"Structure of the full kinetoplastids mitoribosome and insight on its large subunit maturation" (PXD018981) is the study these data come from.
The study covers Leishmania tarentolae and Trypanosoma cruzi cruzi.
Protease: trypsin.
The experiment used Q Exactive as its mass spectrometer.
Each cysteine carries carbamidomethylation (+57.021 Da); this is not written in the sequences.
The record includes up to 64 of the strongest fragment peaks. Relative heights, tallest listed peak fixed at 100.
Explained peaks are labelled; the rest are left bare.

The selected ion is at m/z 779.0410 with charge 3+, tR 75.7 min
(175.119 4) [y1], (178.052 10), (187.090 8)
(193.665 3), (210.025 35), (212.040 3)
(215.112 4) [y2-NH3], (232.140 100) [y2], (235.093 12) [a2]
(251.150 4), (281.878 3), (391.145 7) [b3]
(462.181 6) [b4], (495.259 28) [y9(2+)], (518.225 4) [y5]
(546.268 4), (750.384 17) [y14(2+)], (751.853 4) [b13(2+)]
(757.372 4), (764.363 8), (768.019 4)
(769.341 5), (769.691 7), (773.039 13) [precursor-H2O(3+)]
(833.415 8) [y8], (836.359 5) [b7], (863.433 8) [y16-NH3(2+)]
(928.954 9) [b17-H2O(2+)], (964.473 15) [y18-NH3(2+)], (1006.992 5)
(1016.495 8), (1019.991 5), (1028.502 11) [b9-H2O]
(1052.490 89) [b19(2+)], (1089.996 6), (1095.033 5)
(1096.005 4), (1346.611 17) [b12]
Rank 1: MMQAMSRPLNADRTITGNDGR
Estimated probability: 90%
Mass error: +0.9 ppm
Share of listed intensity explained: 73%
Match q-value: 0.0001
Order not shown by the fragments: M1-Q3, M5-R7, P8-D12, T14-T16, G17-D19